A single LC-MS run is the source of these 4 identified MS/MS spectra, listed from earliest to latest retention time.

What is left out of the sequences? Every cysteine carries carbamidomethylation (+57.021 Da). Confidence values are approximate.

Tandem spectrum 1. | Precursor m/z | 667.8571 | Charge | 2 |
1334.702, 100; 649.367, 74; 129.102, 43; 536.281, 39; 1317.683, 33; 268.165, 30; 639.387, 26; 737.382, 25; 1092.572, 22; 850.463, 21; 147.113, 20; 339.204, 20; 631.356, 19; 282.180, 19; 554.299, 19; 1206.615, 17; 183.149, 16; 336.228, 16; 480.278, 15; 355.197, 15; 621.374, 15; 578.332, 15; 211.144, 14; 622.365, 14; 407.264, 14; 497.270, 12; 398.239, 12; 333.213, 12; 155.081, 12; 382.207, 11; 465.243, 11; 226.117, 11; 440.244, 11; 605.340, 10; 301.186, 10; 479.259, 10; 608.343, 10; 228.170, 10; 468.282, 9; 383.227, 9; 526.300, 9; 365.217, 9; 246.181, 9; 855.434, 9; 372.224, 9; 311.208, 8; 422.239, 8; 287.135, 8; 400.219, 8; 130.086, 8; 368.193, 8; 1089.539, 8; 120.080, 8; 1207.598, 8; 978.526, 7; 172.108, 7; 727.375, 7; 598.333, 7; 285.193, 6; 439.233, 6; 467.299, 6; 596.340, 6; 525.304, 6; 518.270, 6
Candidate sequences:
- KNNQIEQFSVK [99%]
Cleavages seen: 10 of 10
Observed mass: 1333.700 Da
Peak annotations:
1334.702, 100 prec; 649.367, 74 ?; 129.102, 43 y1-H2O; 536.281, 39 ?; 1317.683, 33 ?; 268.165, 30 ?; 639.387, 26 ?; 737.382, 25 y6; 1092.572, 22 y9; 850.463, 21 y7; 147.113, 20 y1; 339.204, 20 ?; 631.356, 19 ?; 282.180, 19 ?; 554.299, 19 ?; 1206.615, 17 y10; 183.149, 16 ?; 336.228, 16 ?; 480.278, 15 y4; 355.197, 15 ?; 621.374, 15 ?; 578.332, 15 ?; 211.144, 14 ?; 622.365, 14 ?; 407.264, 14 ?; 497.270, 12 ?; 398.239, 12 ?; 333.213, 12 y3; 155.081, 12 ?; 382.207, 11 ?; 465.243, 11 ?; 226.117, 11 b2-NH3; 440.244, 11 ?; 605.340, 10 ?; 301.186, 10 ?; 479.259, 10 ?; 608.343, 10 y5; 228.170, 10 y2-H2O; 468.282, 9 ?; 383.227, 9 ?; 526.300, 9 ?; 365.217, 9 ?; 246.181, 9 y2; 855.434, 9 b7; 372.224, 9 ?; 311.208, 8 ?; 422.239, 8 ?; 287.135, 8 ?; 400.219, 8 ?; 130.086, 8 y1-NH3; 368.193, 8 ?; 1089.539, 8 b9; 120.080, 8 F immonium; 1207.598, 8 ?; 978.526, 7 y8; 172.108, 7 ?; 727.375, 7 b6; 598.333, 7 b5; 285.193, 6 ?; 439.233, 6 ?; 467.299, 6 ?; 596.340, 6 ?; 525.304, 6 ?; 518.270, 6 ?

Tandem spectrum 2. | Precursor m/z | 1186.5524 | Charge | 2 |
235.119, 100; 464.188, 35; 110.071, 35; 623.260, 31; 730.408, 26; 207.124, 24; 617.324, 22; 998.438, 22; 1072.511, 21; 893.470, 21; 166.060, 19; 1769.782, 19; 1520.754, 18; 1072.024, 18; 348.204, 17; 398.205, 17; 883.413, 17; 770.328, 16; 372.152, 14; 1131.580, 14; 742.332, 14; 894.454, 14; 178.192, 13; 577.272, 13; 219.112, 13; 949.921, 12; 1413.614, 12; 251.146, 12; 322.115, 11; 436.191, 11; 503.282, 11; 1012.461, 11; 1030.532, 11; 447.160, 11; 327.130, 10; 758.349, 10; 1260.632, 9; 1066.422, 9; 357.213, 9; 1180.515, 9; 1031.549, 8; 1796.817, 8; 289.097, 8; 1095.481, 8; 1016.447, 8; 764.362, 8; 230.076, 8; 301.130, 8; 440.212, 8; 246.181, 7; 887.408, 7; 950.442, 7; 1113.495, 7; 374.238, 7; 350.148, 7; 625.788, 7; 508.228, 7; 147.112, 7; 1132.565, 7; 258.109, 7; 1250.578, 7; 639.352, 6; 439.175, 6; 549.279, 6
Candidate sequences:
- NDPHLCDFIETHYLNEQVK [99%]
Cleavages seen: 15 of 18
Observed mass: 2371.090 Da
Peak annotations:
235.119, 100 ?; 464.188, 35 b4; 110.071, 35 H immonium; 623.260, 31 internal PHLCD; 730.408, 26 y6; 207.124, 24 ?; 617.324, 22 y5; 998.438, 22 ?; 1072.511, 21 ?; 893.470, 21 y7; 166.060, 19 ?; 1769.782, 19 ?; 1520.754, 18 y12; 1072.024, 18 y17^2; 348.204, 17 internal PHL; 398.205, 17 ?; 883.413, 17 ?; 770.328, 16 internal PHLCDF; 372.152, 14 internal NEQ; 1131.580, 14 y9; 742.332, 14 ?; 894.454, 14 ?; 178.192, 13 ?; 577.272, 13 b5; 219.112, 13 ?; 949.921, 12 ?; 1413.614, 12 ?; 251.146, 12 ?; 322.115, 11 ?; 436.191, 11 a4; 503.282, 11 y4; 1012.461, 11 ?; 1030.532, 11 y8; 447.160, 11 b4-NH3; 327.130, 10 b3; 758.349, 10 ?; 1260.632, 9 y10; 1066.422, 9 ?; 357.213, 9 y3-NH3; 1180.515, 9 ?; 1031.549, 8 ?; 1796.817, 8 ?; 289.097, 8 ?; 1095.481, 8 ?; 1016.447, 8 ?; 764.362, 8 ?; 230.076, 8 b2; 301.130, 8 ?; 440.212, 8 ?; 246.181, 7 y2; 887.408, 7 ?; 950.442, 7 ?; 1113.495, 7 b18^2; 374.238, 7 y3; 350.148, 7 ?; 625.788, 7 ?; 508.228, 7 ?; 147.112, 7 y1; 1132.565, 7 ?; 258.109, 7 ?; 1250.578, 7 ?; 639.352, 6 ?; 439.175, 6 ?; 549.279, 6 a5

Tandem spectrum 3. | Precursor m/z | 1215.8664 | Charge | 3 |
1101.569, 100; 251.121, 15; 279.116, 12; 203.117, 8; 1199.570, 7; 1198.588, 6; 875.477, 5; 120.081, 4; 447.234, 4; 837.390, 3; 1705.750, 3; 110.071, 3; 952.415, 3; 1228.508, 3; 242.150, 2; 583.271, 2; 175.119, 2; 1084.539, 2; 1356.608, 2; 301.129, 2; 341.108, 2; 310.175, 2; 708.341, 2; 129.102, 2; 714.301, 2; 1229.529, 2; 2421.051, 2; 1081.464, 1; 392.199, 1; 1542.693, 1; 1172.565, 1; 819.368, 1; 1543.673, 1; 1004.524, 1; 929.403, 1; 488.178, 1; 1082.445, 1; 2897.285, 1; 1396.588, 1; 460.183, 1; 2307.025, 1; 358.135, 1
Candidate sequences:
- FMIQGGDFSNQNGTGGESIYGEKFEDENFHYK [99%]
Cleavages seen: 16 of 31
Observed mass: 3644.577 Da
Peak annotations:
1101.569, 100 ?; 251.121, 15 a2; 279.116, 12 b2; 203.117, 8 ?; 1199.570, 7 ?; 1198.588, 6 ?; 875.477, 5 ?; 120.081, 4 F immonium; 447.234, 4 y3; 837.390, 3 y6; 1705.750, 3 y13; 110.071, 3 H immonium; 952.415, 3 y7; 1228.508, 3 y9; 242.150, 2 ?; 583.271, 2 ?; 175.119, 2 ?; 1084.539, 2 ?; 1356.608, 2 y10; 301.129, 2 ?; 341.108, 2 ?; 310.175, 2 y2; 708.341, 2 y5; 129.102, 2 y1-H2O; 714.301, 2 ?; 1229.529, 2 ?; 2421.051, 2 y21; 1081.464, 1 y8; 392.199, 1 b3; 1542.693, 1 y12; 1172.565, 1 ?; 819.368, 1 y6-H2O; 1543.673, 1 ?; 1004.524, 1 ?; 929.403, 1 ?; 488.178, 1 ?; 1082.445, 1 ?; 2897.285, 1 y25; 1396.588, 1 b13; 460.183, 1 ?; 2307.025, 1 y20; 358.135, 1 internal QGGD

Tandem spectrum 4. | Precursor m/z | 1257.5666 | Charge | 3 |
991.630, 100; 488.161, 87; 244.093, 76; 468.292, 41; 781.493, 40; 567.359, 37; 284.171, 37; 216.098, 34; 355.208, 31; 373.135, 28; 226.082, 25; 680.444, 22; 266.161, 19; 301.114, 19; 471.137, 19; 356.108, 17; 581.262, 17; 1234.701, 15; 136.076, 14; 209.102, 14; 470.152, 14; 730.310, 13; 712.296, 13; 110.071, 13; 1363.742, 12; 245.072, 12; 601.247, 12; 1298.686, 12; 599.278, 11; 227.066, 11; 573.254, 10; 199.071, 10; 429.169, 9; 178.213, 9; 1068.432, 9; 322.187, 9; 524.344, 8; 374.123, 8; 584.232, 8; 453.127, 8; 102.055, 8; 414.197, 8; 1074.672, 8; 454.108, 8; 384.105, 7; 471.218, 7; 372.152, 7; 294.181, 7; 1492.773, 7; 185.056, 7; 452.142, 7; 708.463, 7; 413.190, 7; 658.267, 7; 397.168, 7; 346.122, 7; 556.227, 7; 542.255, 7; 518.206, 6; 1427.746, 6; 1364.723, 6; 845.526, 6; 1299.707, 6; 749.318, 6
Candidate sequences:
- NEEDIGAGDQGLMFGYATDETEECM[Oxidation]PLTIVLAHK [85%]
Cleavages seen: 14 of 33
Observed mass: 3769.678 Da
Peak annotations:
991.630, 100 y9; 488.161, 87 b4; 244.093, 76 b2; 468.292, 41 y4; 781.493, 40 y7; 567.359, 37 y5; 284.171, 37 y2; 216.098, 34 a2; 355.208, 31 y3; 373.135, 28 b3; 226.082, 25 b2-H2O; 680.444, 22 y6; 266.161, 19 y2-H2O; 301.114, 19 internal GDQ; 471.137, 19 b4-NH3; 356.108, 17 b3-NH3; 581.262, 17 ?; 1234.701, 15 y11-CH4SO; 136.076, 14 Y immonium; 209.102, 14 internal AH; 470.152, 14 b4-H2O; 730.310, 13 ?; 712.296, 13 ?; 110.071, 13 H immonium; 1363.742, 12 y12-CH4SO; 245.072, 12 ?; 601.247, 12 b5; 1298.686, 12 y11; 599.278, 11 ?; 227.066, 11 b2-NH3; 573.254, 10 a5; 199.071, 10 ?; 429.169, 9 ?; 178.213, 9 ?; 1068.432, 9 ?; 322.187, 9 internal LAH; 524.344, 8 internal PLTIV; 374.123, 8 ?; 584.232, 8 ?; 453.127, 8 ?; 102.055, 8 E immonium; 414.197, 8 internal DQGL; 1074.672, 8 y10-CH4SO; 454.108, 8 ?; 384.105, 7 ?; 471.218, 7 ?; 372.152, 7 internal AGDQ; 294.181, 7 ?; 1492.773, 7 y13-CH4SO; 185.056, 7 ?; 452.142, 7 ?; 708.463, 7 ?; 413.190, 7 ?; 658.267, 7 b6; 397.168, 7 ?; 346.122, 7 internal TDE; 556.227, 7 ?; 542.255, 7 ?; 518.206, 6 internal CM[Oxidation]PL; 1427.746, 6 y12; 1364.723, 6 ?; 845.526, 6 ?; 1299.707, 6 ?; 749.318, 6 ?

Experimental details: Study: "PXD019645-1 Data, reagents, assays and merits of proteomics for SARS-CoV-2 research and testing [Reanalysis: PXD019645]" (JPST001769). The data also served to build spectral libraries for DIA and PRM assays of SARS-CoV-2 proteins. Cell line proteomes, likely fractionated for deep coverage and in part stable isotope labelled; LC-MS/MS on Orbitrap Fusion Lumos; reprocessed with MaxQuant. Enzymatic digestion was performed using trypsin. Acquired on Orbitrap Fusion Lumos.